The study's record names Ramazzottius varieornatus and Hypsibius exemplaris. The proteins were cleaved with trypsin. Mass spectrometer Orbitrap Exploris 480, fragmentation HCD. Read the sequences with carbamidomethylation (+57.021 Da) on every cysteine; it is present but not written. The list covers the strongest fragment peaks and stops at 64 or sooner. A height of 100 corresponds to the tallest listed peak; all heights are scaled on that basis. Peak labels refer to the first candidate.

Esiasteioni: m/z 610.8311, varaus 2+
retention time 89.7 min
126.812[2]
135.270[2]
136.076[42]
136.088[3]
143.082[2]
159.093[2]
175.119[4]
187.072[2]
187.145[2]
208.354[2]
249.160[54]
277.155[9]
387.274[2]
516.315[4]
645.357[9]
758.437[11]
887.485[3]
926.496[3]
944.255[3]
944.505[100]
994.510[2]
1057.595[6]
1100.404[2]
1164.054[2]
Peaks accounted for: 175.119 [y1], 387.274 [y3], 516.315 [y4], 645.357 [y5], 758.437 [y6], 887.485 [y7], 944.505 [y8], 1057.595 [y9], 277.155 [b2], 926.496 [y8-H2O], 249.160 [a2], 187.072 [int GE], 136.076 [imm(Y)]
Match: YIGELEEVLR, probability 0.99
Modifications: none | Formula: C55H89N13O18 | Monoisotopic mass: 1219.6449 Da | Mass error: +2.3 ppm | Matched intensity: 91% | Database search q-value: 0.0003 | Protein: Alanine--glyoxylate aminotransferase 2, mitochondrial (RvY_12702-1, A0A1D1VKF4) | Organism: Ramazzottius varieornatus | Order taken from the database: V8-L9